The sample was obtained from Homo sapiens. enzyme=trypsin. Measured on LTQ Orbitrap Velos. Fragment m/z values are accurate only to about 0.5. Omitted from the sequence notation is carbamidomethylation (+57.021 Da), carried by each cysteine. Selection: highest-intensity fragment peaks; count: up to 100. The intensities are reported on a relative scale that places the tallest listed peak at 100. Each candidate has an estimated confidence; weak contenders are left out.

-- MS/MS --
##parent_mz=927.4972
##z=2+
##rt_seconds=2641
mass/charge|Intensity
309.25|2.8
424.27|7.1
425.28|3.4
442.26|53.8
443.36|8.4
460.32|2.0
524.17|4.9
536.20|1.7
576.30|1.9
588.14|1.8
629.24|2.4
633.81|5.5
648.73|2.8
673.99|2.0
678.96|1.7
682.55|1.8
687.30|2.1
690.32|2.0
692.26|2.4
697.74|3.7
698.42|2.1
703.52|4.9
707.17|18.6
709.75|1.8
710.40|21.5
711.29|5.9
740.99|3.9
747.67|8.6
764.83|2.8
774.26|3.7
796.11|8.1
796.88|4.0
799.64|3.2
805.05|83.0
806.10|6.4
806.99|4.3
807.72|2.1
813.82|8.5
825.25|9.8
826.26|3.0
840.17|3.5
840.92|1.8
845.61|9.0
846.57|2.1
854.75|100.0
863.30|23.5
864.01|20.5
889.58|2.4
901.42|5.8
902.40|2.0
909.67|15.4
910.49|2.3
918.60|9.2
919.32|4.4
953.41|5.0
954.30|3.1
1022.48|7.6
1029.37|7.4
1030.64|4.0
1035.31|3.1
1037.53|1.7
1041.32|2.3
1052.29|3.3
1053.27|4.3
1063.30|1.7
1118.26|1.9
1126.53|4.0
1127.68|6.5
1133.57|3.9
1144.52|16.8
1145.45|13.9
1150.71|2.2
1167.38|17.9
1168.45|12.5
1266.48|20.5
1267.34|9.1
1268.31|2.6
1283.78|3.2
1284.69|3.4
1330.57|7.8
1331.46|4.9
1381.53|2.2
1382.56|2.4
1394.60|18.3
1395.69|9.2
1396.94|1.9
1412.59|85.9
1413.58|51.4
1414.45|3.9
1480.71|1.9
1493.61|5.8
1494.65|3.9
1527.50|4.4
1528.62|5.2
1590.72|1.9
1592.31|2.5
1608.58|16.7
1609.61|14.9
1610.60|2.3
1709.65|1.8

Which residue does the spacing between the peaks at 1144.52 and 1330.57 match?
Gap of 186.05 observed, consistent with residue mass 186.08 for tryptophan (W).

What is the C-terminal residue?
That is lysine (K).

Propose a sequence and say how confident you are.
1. KVVDPFSKKDWYDVK (prob. 99%)

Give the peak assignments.
- b14^2 or y14-H2O^2, 854.75
- y11, 1412.59
- b13^2 or y13-H2O^2, 805.05
- b4, 442.26
- y11 13C, 1413.58
- y14^2, 863.30
- y5, 710.40
- y11^2, 707.17
- y11-H2O, 1394.60
- b10, 1144.52
- b13, 1608.58
- b13 13C, 1609.61
- b10 13C, 1145.45
- y9, 1168.45
- y6, 825.25
- precursor-H2O^2, 918.60
- y11-H2O 13C, 1395.69
- y13^2, 813.82
- b4 13C, 443.36
- b11, 1330.57
- b9, 1029.37
- b4-H2O, 424.27
- y5 13C, 711.29
- b8, 901.42
- b12, 1493.61
- y7, 953.41
- b11 13C, 1331.46
- y4, 524.17
- b10-H2O, 1126.53
- b12 13C, 1494.65
- y7 13C, 954.30
- y6 13C, 826.26
- b3-H2O, 309.25
- y5-H2O, 692.26
- b8 13C, 902.40
- b13-H2O, 1590.72

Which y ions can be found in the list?
y4, y5, y6, y7, y9, y11, y13 and y14.